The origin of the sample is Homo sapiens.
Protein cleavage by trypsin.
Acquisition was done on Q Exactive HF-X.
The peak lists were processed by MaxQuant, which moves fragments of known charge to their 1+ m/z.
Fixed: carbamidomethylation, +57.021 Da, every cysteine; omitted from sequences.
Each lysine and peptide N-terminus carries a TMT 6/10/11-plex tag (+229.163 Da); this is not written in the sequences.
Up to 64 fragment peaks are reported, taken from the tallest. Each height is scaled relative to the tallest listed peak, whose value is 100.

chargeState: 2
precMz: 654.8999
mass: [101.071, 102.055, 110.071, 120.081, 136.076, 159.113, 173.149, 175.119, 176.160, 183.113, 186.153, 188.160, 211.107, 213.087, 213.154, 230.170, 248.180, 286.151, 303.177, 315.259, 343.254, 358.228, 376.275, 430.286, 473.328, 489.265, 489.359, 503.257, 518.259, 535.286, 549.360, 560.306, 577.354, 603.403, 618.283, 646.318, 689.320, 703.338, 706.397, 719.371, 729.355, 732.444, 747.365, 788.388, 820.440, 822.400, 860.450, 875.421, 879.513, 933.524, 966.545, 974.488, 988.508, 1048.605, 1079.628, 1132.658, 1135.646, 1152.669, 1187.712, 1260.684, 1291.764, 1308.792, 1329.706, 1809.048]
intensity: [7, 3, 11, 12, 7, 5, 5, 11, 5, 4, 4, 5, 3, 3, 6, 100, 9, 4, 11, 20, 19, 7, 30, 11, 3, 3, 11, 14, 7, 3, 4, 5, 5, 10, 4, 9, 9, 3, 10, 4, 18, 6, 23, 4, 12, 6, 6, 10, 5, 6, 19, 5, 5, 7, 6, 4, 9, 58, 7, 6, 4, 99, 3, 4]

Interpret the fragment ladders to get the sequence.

Precursor record: m/z 654.8999 | charge 2+ | neutral mass 1307.785 Da.

The y series is read from the C-terminus and starts from water plus a proton (19.018):
y1 376.275: +357.257 = K(+229.16)
y2 489.359: +113.084 = L/I
y3 603.403: +114.044 = N
y4 732.444: +129.041 = E
y5 879.513: +147.069 = F
y6 966.545: +87.032 = S
What is left from the last y ion to MH+: 342.25 = L/I with the terminal +229.16

Beginning at a proton (1.007), read the b ions from the N-terminus:
b1 343.254: +342.247 = L/I with the terminal +229.16
b2 430.286: +87.032 = S
b3 577.354: +147.068 = F
b4 706.397: +129.043 = E
b5 820.440: +114.043 = N
b6 933.524: +113.084 = L/I
Subtracting water and the last b ion from MH+: 357.26 = K(+229.16)

Result: ISFENLK, 1307.785 Da (calculated). These steps cannot tell L from I.

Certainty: 99%
Matched peaks: 376.275 y1, 489.359 y2, 603.403 y3, 732.444 y4, 879.513 y5, 966.545 y6, 343.254 b1, 430.286 b2, 577.354 b3, 706.397 b4, 820.440 b5, 933.524 b6, 315.259 a1, 549.360 a3, 1308.792 precursor, 102.055 immonium E, 120.081 immonium F, 230.170 whole tag